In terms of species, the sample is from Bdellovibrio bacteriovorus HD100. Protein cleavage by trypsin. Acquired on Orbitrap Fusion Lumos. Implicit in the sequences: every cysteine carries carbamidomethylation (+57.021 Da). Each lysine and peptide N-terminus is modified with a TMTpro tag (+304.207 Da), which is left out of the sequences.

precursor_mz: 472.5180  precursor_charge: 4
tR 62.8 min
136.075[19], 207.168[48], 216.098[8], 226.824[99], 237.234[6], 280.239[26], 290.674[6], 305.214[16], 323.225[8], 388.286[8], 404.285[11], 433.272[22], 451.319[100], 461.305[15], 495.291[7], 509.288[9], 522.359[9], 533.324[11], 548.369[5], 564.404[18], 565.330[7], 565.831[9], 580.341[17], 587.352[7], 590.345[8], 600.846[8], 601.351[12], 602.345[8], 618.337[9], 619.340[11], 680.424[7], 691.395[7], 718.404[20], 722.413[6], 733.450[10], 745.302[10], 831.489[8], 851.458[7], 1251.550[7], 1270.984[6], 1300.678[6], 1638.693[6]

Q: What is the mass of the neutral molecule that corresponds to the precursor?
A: With 1.00728 as the proton mass, (m/z − 1.00728) × 4 = 1886.043 Da.

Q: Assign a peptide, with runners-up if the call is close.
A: VESAMSQVAGTAK - confident, 99%

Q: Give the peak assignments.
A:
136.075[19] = ?, 207.168[48] = ?, 216.098[8] = ?, 226.824[99] = ?, 237.234[6] = ?, 280.239[26] = ?, 290.674[6] = ?, 305.214[16] = tag ion, 323.225[8] = ?, 388.286[8] = ?, 404.285[11] = b1, 433.272[22] = ?, 451.319[100] = y1, 461.305[15] = ?, 495.291[7] = ?, 509.288[9] = ?, 522.359[9] = y2, 533.324[11] = b2, 548.369[5] = ?, 564.404[18] = ?, 565.330[7] = ?, 565.831[9] = ?, 580.341[17] = ?, 587.352[7] = ?, 590.345[8] = ?, 600.846[8] = ?, 601.351[12] = ?, 602.345[8] = b3-H2O, 618.337[9] = ?, 619.340[11] = ?, 680.424[7] = y4, 691.395[7] = b4, 718.404[20] = ?, 722.413[6] = ?, 733.450[10] = y5-H2O, 745.302[10] = ?, 831.489[8] = ?, 851.458[7] = ?, 1251.550[7] = ?, 1270.984[6] = ?, 1300.678[6] = ?, 1638.693[6] = ?

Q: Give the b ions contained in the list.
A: b1, b2 and b4.

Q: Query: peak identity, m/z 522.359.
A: The peak at m/z 522.359 is assigned to y2, which represents the last 2 residues (AK), charge 1+.